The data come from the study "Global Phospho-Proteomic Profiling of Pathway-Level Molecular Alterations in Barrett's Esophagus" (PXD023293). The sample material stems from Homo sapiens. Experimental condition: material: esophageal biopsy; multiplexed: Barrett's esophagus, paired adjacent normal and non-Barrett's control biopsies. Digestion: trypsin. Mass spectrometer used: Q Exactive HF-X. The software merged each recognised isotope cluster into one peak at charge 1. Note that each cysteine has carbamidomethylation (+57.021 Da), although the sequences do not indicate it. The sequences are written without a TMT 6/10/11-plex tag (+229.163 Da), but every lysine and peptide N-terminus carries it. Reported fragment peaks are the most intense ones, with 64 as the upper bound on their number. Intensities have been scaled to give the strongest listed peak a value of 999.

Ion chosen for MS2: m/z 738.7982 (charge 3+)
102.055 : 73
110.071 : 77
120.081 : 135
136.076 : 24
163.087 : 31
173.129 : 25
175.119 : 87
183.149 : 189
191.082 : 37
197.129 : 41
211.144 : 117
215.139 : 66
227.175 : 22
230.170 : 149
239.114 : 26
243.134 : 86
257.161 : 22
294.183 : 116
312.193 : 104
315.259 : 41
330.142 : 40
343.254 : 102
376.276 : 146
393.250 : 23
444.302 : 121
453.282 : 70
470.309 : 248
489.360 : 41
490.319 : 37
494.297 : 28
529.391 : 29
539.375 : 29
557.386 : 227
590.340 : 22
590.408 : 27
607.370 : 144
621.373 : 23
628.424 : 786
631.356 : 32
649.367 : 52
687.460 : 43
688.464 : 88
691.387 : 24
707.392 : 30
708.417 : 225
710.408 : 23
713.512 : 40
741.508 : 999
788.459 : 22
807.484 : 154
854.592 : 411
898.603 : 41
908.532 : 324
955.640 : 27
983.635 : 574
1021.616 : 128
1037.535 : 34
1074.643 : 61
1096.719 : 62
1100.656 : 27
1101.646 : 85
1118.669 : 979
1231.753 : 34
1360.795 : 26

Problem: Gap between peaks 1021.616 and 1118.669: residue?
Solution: Taking the difference yields 97.053, in agreement with proline (P), residue mass 97.053.

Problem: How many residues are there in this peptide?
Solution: Length: 18 residues.

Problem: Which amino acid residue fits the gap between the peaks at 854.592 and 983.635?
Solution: Difference 129.043, in line with glutamate (E) (residue mass 129.043).

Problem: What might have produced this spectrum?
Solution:
  ITIALLEIPLTVTHPVVR (high, 99%)

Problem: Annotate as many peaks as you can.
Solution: 175.119 is y1 | 470.309 is y4 | 607.370 is y5 | 708.417 is y6 | 807.484 is y7 | 908.532 is y8 | 1021.616 is y9 | 1118.669 is y10 | 1231.753 is y11 | 1360.795 is y12 | 343.254 is b1 | 444.302 is b2 | 557.386 is b3 | 628.424 is b4 | 741.508 is b5 | 854.592 is b6 | 983.635 is b7 | 1096.719 is b8 | 257.161 is y2-NH3 | 453.282 is y4-NH3 | 590.340 is y5-NH3 | 691.387 is y6-NH3 | 1100.656 is y10-H2O | 1101.646 is y10-NH3 | 539.375 is b3-H2O | 315.259 is a1 | 529.391 is a3 | 713.512 is a5 | 955.640 is a7 | 183.149 is int. IP-CO | 197.129 is int. PV | 211.144 is int. IP | 215.139 is int. TI | 227.175 is int. LL | 239.114 is int. TH | 243.134 is int. LE | 294.183 is int. PLT-H2O | 312.193 is int. PLT | 649.367 is int. PLTVTH | 102.055 is E immonium | 110.071 is H immonium | 230.170 is tag ion

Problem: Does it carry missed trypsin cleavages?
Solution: Missed cleavages: none.

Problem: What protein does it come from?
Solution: Alpha-2-macroglobulin (A2M, P01023), residues 1105 to 1122.

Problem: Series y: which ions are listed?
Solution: y1, y4, y5, y6, y7, y8, y9, y10, y11 and y12.

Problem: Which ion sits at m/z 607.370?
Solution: The signal at m/z 607.370 corresponds to y5, namely the last 5 residues (HPVVR), charge 1+.